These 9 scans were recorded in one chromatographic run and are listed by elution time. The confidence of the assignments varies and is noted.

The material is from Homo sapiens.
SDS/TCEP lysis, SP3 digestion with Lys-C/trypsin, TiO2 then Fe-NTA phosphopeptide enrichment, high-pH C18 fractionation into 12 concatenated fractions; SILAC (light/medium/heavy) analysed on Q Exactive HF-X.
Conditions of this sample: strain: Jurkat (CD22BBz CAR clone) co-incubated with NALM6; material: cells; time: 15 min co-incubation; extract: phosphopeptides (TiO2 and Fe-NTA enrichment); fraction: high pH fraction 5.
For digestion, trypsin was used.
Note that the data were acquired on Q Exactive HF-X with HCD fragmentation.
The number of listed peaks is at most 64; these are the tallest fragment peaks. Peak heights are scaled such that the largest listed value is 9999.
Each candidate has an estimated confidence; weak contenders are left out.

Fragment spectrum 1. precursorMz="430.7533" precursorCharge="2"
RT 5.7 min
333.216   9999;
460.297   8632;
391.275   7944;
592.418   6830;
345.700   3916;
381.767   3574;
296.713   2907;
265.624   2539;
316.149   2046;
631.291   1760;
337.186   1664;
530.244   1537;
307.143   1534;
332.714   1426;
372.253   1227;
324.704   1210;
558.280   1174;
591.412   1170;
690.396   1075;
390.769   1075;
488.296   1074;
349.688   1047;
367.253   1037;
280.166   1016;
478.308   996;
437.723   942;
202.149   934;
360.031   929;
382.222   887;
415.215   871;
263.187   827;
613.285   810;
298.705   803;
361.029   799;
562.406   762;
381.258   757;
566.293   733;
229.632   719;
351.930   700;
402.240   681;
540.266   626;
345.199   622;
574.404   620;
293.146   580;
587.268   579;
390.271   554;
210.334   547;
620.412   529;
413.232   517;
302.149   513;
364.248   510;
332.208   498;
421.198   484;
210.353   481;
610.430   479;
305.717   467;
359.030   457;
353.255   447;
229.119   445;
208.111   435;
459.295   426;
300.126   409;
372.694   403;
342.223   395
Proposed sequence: GIK[Label:2H(4)]S[Phospho]PIR[Label:13C(6)] [99%]
Peaks accounted for: 296.713 -> y(5)-98^2+, 300.126 -> internal K[Label:2H(4)]S[Phospho], 337.186 -> y(5)-17^2+, 345.700 -> y(5)^2+, 353.255 -> y(6)-98^2+, 372.253 -> b(4)-98, 381.767 -> p-98^2+, 391.275 -> y(3), 402.240 -> y(6)^2+, 460.297 -> y(4)-98, 540.266 -> y(4)-18, 558.280 -> y(4), 592.418 -> y(5)-98, 690.396 -> y(5)

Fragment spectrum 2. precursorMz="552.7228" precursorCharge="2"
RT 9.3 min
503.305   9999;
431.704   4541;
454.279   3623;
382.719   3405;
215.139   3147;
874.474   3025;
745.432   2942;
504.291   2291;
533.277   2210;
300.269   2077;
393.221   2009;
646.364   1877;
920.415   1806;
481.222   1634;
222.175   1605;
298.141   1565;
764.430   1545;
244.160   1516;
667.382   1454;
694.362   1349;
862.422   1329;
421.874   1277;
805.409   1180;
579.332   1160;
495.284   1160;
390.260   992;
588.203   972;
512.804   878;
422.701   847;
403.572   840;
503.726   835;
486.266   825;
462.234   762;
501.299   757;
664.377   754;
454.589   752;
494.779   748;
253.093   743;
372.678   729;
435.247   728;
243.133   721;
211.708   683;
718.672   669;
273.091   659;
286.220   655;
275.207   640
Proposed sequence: NS[Phospho]EDDELAK[Label:2H(4)] [60%]; else anything else [40%]
Peaks accounted for: 222.175 -> y(2), 503.726 -> p-98^2+, 579.332 -> y(5), 694.362 -> y(6)

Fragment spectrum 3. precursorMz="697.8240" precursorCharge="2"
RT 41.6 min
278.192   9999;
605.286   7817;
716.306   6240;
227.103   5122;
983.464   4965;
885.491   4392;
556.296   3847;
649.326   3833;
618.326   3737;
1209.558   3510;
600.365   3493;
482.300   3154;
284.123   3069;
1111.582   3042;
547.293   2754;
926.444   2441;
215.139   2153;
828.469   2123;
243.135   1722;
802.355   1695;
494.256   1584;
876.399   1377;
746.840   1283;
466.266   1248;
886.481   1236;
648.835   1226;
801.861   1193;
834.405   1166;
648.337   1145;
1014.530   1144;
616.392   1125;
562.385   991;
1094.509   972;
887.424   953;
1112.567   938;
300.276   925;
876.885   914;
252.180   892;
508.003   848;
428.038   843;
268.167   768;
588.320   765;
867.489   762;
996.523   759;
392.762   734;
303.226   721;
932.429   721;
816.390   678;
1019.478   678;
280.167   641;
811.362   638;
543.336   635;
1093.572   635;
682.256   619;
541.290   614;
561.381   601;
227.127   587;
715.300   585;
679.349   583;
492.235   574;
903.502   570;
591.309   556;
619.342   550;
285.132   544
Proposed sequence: GQPEGPLPSSS[Phospho]PR[Label:13C(6)] [85%]; else GQPEGPLPSS[Phospho]SPR[Label:13C(6)] [5%]
Peaks accounted for (first sequence): 227.103 -> internal PE, 268.167 -> internal GPL, 278.192 -> y(2), 284.123 -> internal PEG, 492.235 -> y(9)^2+, 556.296 -> y(11)-98^2+, 605.286 -> y(11)^2+, 618.326 -> y(6)-98, 648.835 -> p-98^2+, 716.306 -> y(6), 828.469 -> y(8)-98, 885.491 -> y(9)-98, 926.444 -> y(8), 983.464 -> y(9), 1014.530 -> y(10)-98, 1019.478 -> b(11)-98, 1094.509 -> y(10)-18, 1111.582 -> y(11)-98, 1209.558 -> y(11)

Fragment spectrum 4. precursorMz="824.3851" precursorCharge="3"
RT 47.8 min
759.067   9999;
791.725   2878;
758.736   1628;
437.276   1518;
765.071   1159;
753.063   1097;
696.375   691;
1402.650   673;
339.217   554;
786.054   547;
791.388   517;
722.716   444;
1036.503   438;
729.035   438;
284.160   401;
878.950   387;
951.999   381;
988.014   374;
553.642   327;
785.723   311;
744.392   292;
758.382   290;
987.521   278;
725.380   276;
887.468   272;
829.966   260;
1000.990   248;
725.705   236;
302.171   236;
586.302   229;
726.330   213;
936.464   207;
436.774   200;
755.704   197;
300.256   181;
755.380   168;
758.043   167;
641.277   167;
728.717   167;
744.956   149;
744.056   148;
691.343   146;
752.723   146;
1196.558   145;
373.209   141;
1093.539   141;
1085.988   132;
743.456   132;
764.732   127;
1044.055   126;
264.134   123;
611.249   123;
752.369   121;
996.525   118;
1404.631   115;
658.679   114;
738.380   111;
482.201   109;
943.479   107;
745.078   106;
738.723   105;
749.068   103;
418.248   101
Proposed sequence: TSLAEDSC[Carbamidomethyl]LGR[Label:13C(6)]HS[Phospho]PVPR[Label:13C(6)]PAS[Phospho]R[Label:13C(6)] [80%]; else TSLAEDS[Phospho]C[Carbamidomethyl]LGR[Label:13C(6)]HSPVPR[Label:13C(6)]PAS[Phospho]R[Label:13C(6)] [5%]
Peaks accounted for (first sequence): 284.160 -> b(3)-18, 302.171 -> b(3), 339.217 -> y(6)-98^2+, 373.209 -> b(4), 418.248 -> y(4)-98, 437.276 -> y(8)-98^2+, 758.382 -> y(6)-17, 791.725 -> p-98^3+, 878.950 -> y(15)-98^2+, 936.464 -> y(16)-98^2+, 1000.990 -> y(17)-98^2+, 1036.503 -> y(18)-98^2+, 1196.558 -> b(11), 1402.650 -> b(13)-98

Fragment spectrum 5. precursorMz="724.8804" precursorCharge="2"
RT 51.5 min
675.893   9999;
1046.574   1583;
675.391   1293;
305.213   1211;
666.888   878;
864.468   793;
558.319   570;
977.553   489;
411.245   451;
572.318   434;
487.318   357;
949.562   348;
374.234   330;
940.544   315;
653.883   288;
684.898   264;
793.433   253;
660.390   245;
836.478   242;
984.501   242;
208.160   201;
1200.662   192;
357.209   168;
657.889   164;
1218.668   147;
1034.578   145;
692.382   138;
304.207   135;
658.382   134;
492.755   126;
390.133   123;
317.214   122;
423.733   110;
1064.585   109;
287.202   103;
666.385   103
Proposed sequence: R[Label:13C(6)]FTPPSTALS[Phospho]PGK[Label:2H(4)] [99%]
Peaks accounted for: 208.160 -> y(2), 287.202 -> y(3)-18, 305.213 -> y(3), 374.234 -> y(4)-98, 411.245 -> b(3), 423.733 -> b(8)-18^2+, 487.318 -> y(5)-98, 572.318 -> b(11)-98^2+, 675.893 -> p-98^2+, 692.382 -> b(6), 793.433 -> b(7), 836.478 -> a(8), 864.468 -> b(8), 940.544 -> y(10)-98, 949.562 -> a(9), 977.553 -> b(9), 1046.574 -> b(10)-98

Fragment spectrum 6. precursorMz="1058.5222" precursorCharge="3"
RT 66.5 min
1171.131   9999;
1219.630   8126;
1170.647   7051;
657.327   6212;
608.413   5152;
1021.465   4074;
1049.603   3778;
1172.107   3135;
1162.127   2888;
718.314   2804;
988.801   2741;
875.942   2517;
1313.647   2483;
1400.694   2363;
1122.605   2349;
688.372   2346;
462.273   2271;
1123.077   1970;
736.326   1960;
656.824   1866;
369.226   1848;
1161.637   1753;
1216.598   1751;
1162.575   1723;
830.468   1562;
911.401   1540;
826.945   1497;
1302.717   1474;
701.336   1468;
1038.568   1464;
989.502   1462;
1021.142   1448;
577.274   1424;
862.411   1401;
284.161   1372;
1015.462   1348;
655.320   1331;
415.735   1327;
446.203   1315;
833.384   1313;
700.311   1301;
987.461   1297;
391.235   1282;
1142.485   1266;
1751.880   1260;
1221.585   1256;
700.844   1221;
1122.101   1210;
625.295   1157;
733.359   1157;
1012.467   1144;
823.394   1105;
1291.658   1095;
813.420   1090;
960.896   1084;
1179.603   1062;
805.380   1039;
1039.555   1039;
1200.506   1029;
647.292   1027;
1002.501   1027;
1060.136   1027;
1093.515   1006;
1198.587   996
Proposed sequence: YGGSVGSQPPPVAPEPGPVPSS[Phospho]PSQEPPTK[Label:2H(4)]R[Label:13C(6)] [90%]
Peaks accounted for: 284.161 -> internal VPS, 369.226 -> y(6)^2+, 391.235 -> internal PPPV, 446.203 -> b(5)-18, 462.273 -> internal PPPVA, 608.413 -> y(5), 700.844 -> y(12)^2+, 718.314 -> b(8)-18, 736.326 -> b(8), 805.380 -> a(9), 826.945 -> y(16)-98^2+, 833.384 -> b(9), 875.942 -> y(16)^2+, 1049.603 -> y(9), 1122.101 -> y(22)-98^2+, 1122.605 -> y(22)-98^2+ isotope, 1162.575 -> y(22)-17^2+, 1170.647 -> y(23)-98^2+, 1198.587 -> y(10)-18, 1216.598 -> y(10), 1219.630 -> y(23)^2+, 1302.717 -> y(12)-98, 1400.694 -> y(12)

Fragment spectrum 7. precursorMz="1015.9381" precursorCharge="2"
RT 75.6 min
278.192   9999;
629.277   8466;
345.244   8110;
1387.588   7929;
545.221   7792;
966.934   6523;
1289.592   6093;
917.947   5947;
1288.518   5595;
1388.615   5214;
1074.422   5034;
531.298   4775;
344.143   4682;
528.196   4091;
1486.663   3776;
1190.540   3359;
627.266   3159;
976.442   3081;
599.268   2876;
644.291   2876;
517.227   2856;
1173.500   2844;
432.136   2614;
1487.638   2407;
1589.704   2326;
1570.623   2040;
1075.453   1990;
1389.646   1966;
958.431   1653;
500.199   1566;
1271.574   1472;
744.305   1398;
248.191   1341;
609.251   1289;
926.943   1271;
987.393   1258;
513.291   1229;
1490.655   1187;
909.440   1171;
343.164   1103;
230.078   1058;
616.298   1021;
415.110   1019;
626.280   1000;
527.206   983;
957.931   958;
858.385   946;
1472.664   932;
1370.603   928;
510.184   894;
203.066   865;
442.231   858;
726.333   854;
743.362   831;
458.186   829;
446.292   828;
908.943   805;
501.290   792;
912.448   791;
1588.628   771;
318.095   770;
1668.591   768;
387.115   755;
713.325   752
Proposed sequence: SDDNLVVDVSNEDPSS[Phospho]PR[Label:13C(6)] [90%]; else SDDNLVVDVSNEDPS[Phospho]SPR[Label:13C(6)] [5%]
Peaks accounted for (first sequence): 203.066 -> b(2), 230.078 -> internal DN, 278.192 -> y(2), 318.095 -> b(3), 343.164 -> internal DNL, 415.110 -> b(4)-17, 432.136 -> b(4), 442.231 -> internal DNLV, 458.186 -> internal DDNL, 517.227 -> a(5), 527.206 -> b(5)-18, 528.196 -> b(5)-17, 531.298 -> y(5)-98, 545.221 -> b(5), 616.298 -> a(6), 626.280 -> b(6)-18, 627.266 -> b(6)-17, 629.277 -> y(5), 644.291 -> b(6), 726.333 -> b(7)-17, 743.362 -> b(7), 744.305 -> y(6), 858.385 -> b(8), 976.442 -> y(9)-98, 987.393 -> y(8), 1074.422 -> y(9), 1173.500 -> y(10), 1190.540 -> y(11)-98, 1288.518 -> y(11), 1387.588 -> y(12), 1486.663 -> y(13)

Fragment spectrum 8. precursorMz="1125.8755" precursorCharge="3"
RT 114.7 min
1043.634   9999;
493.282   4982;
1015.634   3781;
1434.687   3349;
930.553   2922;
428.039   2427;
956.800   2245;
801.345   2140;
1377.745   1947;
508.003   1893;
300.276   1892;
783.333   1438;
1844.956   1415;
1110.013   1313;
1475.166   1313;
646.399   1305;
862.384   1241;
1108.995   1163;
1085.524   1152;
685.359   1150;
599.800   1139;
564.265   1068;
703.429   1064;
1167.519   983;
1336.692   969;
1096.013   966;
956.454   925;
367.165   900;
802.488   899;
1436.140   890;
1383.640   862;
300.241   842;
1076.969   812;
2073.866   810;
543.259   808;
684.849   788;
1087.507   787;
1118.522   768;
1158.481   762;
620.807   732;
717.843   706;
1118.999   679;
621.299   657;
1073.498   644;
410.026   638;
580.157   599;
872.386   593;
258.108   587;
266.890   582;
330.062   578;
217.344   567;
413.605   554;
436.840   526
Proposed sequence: R[Label:13C(6)]VVLGDGVQLPPGDYSTT[Phospho]PGGTLFSTT[Phospho]PGGTR[Label:13C(6)] [25%]; else R[Label:13C(6)]VVLGDGVQLPPGDYSTT[Phospho]PGGTLFS[Phospho]TTPGGTR[Label:13C(6)] [20%]; else R[Label:13C(6)]VVLGDGVQLPPGDYS[Phospho]TTPGGTLFSTT[Phospho]PGGTR[Label:13C(6)] [15%]; else R[Label:13C(6)]VVLGDGVQLPPGDYS[Phospho]TTPGGTLFS[Phospho]TTPGGTR[Label:13C(6)] [10%]; else anything else [30%]
Peaks accounted for (first sequence): 367.165 -> internal PPGD, 493.282 -> y(5), 646.399 -> b(6), 703.429 -> b(7), 717.843 -> y(14)^2+, 802.488 -> b(8), 862.384 -> y(8), 930.553 -> b(9), 1015.634 -> a(10), 1043.634 -> b(10), 1118.522 -> b(22)-18^2+, 1158.481 -> y(22)-17^2+, 1336.692 -> y(14)-98, 1434.687 -> y(14)

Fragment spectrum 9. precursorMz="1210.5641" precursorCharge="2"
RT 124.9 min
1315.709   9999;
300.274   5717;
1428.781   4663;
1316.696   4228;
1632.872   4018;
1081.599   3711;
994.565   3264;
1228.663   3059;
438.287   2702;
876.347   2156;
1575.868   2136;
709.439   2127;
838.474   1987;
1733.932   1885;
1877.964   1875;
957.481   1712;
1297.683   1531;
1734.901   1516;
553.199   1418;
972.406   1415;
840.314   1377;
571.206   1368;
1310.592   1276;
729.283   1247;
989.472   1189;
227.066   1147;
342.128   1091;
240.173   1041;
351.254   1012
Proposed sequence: SSS[Phospho]NSGSTGFISFSGVESALSSLK[Label:2H(4)] [30%]; else SS[Phospho]SNSGSTGFISFSGVESALSSLK[Label:2H(4)] [30%]; else S[Phospho]SSNSGSTGFISFSGVESALSSLK[Label:2H(4)] [25%]; else SSSNS[Phospho]GSTGFISFSGVESALSSLK[Label:2H(4)] [15%]
Peaks accounted for (first sequence): 351.254 -> y(3), 438.287 -> y(4), 709.439 -> y(7), 838.474 -> y(8), 994.565 -> y(10), 1081.599 -> y(11), 1228.663 -> y(12), 1297.683 -> y(13)-18, 1315.709 -> y(13), 1428.781 -> y(14), 1575.868 -> y(15), 1632.872 -> y(16), 1733.932 -> y(17), 1877.964 -> y(19)